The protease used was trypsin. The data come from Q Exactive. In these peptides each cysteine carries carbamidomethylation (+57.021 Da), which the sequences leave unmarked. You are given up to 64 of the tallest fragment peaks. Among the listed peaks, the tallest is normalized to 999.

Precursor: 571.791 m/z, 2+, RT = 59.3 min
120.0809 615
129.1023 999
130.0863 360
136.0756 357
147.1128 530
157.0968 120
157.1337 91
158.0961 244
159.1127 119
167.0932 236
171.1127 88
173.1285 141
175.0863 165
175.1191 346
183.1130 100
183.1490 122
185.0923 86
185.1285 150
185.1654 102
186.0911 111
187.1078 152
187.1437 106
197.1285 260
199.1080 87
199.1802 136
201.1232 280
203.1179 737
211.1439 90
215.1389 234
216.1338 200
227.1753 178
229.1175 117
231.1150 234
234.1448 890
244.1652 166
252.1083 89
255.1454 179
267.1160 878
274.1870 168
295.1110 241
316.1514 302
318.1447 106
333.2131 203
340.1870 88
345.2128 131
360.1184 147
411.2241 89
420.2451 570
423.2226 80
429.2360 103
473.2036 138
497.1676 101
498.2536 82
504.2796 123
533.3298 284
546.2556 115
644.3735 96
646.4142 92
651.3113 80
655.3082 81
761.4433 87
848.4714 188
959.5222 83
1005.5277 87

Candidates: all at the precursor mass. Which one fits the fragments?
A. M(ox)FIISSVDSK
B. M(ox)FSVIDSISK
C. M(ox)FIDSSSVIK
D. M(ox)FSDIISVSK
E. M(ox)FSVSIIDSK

Option D: M(ox)FSDIISVSK.

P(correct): 0.99
Peak identities: y_1-H2O+ 129.10, y_2+ 234.14, a_2+ 267.12, F immonium 120.08, y_4+ 420.25, y_1+ 147.11, y_1-NH3+ 130.09, int. SDI 316.15, y_5+ 533.33, b_2+ 295.11, b_2-CH4SO+ 231.12, y_3+ 333.21, y_2-H2O+ 216.13, y_8+ 848.47, b_5-CH4SO+ 546.26, b_3-CH4SO+ 318.14, int. SDII 429.24, b_4+ 497.17, y_6+ 646.41, y_7+ 761.44